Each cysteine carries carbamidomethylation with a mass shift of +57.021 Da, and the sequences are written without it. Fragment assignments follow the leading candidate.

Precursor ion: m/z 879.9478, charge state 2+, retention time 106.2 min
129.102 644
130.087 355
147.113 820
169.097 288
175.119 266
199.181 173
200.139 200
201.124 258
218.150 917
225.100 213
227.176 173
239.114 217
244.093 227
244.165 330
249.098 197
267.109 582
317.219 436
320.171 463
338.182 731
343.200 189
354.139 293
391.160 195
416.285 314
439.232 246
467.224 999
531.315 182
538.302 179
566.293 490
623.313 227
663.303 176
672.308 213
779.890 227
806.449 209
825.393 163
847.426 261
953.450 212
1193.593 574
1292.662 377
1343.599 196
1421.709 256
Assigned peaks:
147.113  y1
218.150  y2
317.219  y3
416.285  y4
531.315  y5
806.449  y7
1193.593  y10
1292.662  y11
1421.709  y12
779.890  y13^2
201.124  b2
338.182  b3
467.224  b4
566.293  b5
623.313  b6
825.393  b7
953.450  b8
1343.599  b11
672.308  b11^2
129.102  y1-18
130.087  y1-17
200.139  y2-18
320.171  b3-18
663.303  b11-18^2
439.232  a4
538.302  a5
225.100  SH internal
239.114  HE-28 internal
244.093  QD internal
249.098  HE-18 internal
267.109  HE internal
354.139  SHE internal
391.160  FQD internal
Assignment: LSHEVGW(ox)QFQDVVAK [90%]
PTMs: oxidation on W7
Chemical formula: C80H119N21O24
Calculated mass: 1757.8737 Da
Error: +4.2 ppm
Explained intensity: 88%
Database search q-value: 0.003
Protein: Large ribosomal subunit protein uL13 (rpl-13A, Q27389)
Location: 141-155
Precursor neutral mass: 1757.881 Da
Residues the ladder does not order: L1-S2, F9-Q10

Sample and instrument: The study covers Caenorhabditis elegans and Homo sapiens. Peptides were generated by digestion with trypsin. The fragmentation method was HCD, and the measurements were made on Q Exactive HF.